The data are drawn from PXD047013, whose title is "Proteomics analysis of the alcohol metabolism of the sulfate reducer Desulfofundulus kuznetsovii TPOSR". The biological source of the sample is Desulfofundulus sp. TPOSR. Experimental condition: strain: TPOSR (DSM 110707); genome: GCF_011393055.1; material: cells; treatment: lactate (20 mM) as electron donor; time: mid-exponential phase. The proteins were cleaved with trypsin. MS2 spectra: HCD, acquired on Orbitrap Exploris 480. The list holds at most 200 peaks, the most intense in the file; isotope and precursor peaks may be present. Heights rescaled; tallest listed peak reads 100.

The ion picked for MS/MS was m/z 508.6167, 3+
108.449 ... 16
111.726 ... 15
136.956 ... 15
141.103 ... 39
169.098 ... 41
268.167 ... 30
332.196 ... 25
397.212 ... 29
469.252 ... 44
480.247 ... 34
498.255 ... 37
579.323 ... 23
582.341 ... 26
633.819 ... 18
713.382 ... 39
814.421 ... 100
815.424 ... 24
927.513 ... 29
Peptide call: PAVETVLTMLHAGGK [firm, 99%]
Modified residues: none
Formula: C67H114N18O20S
Monoisotopic mass: 1522.8177 Da
Error: +6.9 ppm
Bonds covered: 10 of 14
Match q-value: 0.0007
Observed mass: 1522.828 Da
Specificity: one end was not made by the enzyme
Residues the ladder does not order: P1-A2, A12-K15
Peak labels:
m/z 814.421: y_8
m/z 469.252: y_5
m/z 169.098: b_2
m/z 713.382: y_7
m/z 141.103: a_2
m/z 498.255: b_5
m/z 480.247: b_5-18
m/z 268.167: b_3
m/z 927.513: y_9
m/z 397.212: b_4
m/z 582.341: y_6
m/z 332.196: y_4
m/z 815.424: y_8 iso1
m/z 579.323: b_6-18